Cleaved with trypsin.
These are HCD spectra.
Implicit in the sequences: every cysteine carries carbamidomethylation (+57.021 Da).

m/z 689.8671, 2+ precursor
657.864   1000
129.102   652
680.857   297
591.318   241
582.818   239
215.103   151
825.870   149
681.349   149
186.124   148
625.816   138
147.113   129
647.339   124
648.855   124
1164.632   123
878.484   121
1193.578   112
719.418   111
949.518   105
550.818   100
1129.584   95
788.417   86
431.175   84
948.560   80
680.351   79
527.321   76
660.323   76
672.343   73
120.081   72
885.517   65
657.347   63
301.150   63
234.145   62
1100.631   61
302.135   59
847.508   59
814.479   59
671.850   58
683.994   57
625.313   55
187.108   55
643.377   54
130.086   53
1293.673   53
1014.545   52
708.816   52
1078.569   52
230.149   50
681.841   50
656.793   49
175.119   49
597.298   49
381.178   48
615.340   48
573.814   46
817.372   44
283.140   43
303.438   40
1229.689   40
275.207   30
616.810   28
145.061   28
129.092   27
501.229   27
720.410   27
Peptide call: no reliable match
Neutral mass: 1377.720 Da